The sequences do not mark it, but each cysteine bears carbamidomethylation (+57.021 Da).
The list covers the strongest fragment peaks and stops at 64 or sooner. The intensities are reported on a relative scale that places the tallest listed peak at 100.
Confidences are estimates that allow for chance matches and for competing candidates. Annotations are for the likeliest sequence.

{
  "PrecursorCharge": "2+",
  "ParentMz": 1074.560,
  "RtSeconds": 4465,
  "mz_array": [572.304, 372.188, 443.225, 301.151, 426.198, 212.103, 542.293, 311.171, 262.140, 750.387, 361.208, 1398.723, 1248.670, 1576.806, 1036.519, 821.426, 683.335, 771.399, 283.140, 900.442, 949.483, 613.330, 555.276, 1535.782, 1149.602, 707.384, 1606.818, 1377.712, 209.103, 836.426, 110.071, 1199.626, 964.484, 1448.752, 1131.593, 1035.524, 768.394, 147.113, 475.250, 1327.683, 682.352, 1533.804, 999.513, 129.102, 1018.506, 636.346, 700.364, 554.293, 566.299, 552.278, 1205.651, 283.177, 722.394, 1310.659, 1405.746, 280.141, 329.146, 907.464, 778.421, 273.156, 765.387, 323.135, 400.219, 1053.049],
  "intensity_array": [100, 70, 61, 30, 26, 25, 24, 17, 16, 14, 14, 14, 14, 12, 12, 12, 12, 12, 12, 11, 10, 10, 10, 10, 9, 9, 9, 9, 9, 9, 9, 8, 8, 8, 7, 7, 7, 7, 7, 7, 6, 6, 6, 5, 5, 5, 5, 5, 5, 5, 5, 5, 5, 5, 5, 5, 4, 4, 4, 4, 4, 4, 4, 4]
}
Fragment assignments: [(147.113, "y1 +K"), (262.140, "y2 +D"), (361.208, "y3 +V"), (475.250, "y4 +N"), (572.304, "y5 +P"), (700.364, "y6 +Q"), (771.399, "y7 +A"), (900.442, "y8 +E"), (999.513, "y9 +V"), (1199.626, "y11 +SL"), (1327.683, "y12 +Q"), (1398.723, "y13 +A"), (1535.782, "y14 +H"), (768.394, "y14(2+)"), (1606.818, "y15 +A"), (301.151, "b3 +(carb)-GSL"), (372.188, "b4 +A"), (443.225, "b5 +A"), (542.293, "b6 +V"), (613.330, "b7 +A"), (750.387, "b8 +H"), (821.426, "b9 +A"), (949.483, "b10 +Q"), (1036.519, "b11 +S"), (1149.602, "b12 +L"), (1248.670, "b13 +V"), (1377.712, "b14 +E"), (1448.752, "b15 +A"), (1576.806, "b16 +Q"), (129.102, "y1-H2O"), (554.293, "y5-H2O"), (555.276, "y5-NH3"), (682.352, "y6-H2O"), (683.335, "y6-NH3"), (1310.659, "y12-NH3"), (283.140, "b3-H2O"), (1018.506, "b11-H2O"), (1131.593, "b12-H2O"), (566.299, "b12-H2O(2+)"), (273.156, "a3"), (722.394, "a8"), (209.103, "AH internal"), (212.103, "PN internal"), (280.141, "AHA internal"), (311.171, "PNV internal"), (329.146, "EAQ internal"), (400.219, "AQSL internal"), (426.198, "EAQP internal"), (110.071, "immonium H")]
Likeliest peptide: (carb)-GSLAAVAHAQSLVEAQPNVDK (0.99)
PTMs: carbamylation on the N-terminus
Elemental formula: C91H150N28O32
Cleavages seen: 18 of 20
Protein match: 2-oxoglutarate dehydrogenase complex component E1 (OGDH, Q02218)
Location: 102-122
Order not shown by the fragments: G1-L3

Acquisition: Sample organism: Homo sapiens. enzyme=trypsin. Precursor fragmentation: HCD.